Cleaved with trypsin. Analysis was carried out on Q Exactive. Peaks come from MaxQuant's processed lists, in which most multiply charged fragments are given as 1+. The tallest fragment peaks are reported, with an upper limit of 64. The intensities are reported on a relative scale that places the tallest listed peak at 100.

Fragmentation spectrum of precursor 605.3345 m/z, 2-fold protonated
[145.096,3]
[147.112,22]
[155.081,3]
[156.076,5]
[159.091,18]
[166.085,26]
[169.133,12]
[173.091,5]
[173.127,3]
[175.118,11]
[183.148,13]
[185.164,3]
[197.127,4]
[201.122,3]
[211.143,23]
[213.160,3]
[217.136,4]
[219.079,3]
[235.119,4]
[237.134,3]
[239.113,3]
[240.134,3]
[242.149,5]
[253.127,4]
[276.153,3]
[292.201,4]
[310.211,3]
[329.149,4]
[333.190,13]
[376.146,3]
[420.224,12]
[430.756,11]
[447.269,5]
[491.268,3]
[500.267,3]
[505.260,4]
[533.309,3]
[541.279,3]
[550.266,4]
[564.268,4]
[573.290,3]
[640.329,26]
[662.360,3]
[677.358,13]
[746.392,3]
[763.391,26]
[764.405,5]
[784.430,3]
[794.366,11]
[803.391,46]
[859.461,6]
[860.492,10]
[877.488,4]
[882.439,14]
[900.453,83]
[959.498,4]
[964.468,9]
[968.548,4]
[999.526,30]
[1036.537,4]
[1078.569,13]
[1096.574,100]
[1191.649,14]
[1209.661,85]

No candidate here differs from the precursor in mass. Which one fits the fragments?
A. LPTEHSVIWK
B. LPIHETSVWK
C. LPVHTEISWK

C - LPVHTEISWK. How many b and y ions does each candidate match? 8 for A, 7 for B and 14 for C.

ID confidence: 99%
Fragment ions:
1096.57 → y9
1209.66 → precursor
900.45 → y7
999.53 → y8
763.39 → y6
211.14 → b2
147.11 → y1
159.09 → Imm-W
882.44 → y7-H2O
1078.57 → y9-H2O
677.36 → b6
183.15 → a2
333.19 → y2
420.22 → y3
169.13 → int PV-CO
859.46 → b8-H2O
447.27 → b4
877.49 → b8
197.13 → int PV
292.20 → b3-H2O
201.12 → int IS
533.31 → y4
500.27 → y8^2+
173.13 → int IS-CO
310.21 → b3
239.11 → int HT
237.13 → int VH
491.27 → y8-H2O^2+